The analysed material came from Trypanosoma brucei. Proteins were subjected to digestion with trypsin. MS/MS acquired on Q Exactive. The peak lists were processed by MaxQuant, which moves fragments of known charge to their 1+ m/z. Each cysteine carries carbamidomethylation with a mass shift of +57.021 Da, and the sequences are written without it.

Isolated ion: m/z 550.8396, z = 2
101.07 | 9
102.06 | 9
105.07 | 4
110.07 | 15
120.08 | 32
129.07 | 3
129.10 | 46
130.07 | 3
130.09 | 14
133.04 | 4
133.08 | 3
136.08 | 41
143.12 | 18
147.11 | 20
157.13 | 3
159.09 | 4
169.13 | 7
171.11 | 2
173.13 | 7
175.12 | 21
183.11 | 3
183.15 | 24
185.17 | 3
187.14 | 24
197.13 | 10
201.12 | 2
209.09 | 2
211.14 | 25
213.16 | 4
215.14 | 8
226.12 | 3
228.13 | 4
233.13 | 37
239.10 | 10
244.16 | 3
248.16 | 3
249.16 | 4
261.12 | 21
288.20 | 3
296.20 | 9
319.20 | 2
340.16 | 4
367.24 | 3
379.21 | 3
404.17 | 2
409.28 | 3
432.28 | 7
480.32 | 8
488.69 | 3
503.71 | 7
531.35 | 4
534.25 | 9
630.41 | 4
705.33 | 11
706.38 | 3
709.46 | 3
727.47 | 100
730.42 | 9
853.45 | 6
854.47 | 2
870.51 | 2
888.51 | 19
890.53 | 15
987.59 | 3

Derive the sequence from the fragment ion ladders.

Precursor m/z = 550.8396, charge = 2+, neutral mass = 1099.665 Da.

The y ions, taken from the C-terminus, build up from water plus a proton (19.018):
y1 147.11: +128.09 = K
y2 248.16: +101.05 = T
y3 319.20: +71.04 = A
y4 432.28: +113.08 = L/I
y5 531.35: +99.07 = V
y6 630.41: +99.06 = V
y7 727.47: +97.06 = P
y8 890.53: +163.06 = Y
y9 987.59: +97.06 = P
Last y ion to whole peptide (MH+): 113.08 = L/I

The matched peptide is LPYPVVLATK, calculated mass 1099.664 Da. These steps cannot tell L from I.

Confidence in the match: confident, 99%
Assignments:
- y7, 727.47
- y1-H2O, 129.10
- immonium Y, 136.08
- b2, 211.14
- a2, 183.15
- y1, 147.11
- y8, 890.53
- y1-NH3, 130.09
- PVV internal, 296.20
- PVVLA internal, 480.32
- y4, 432.28
- y5, 531.35
- y6, 630.41
- y9, 987.59
- PVVL internal, 409.28
- y7-H2O, 709.46
- y2, 248.16
- y3, 319.20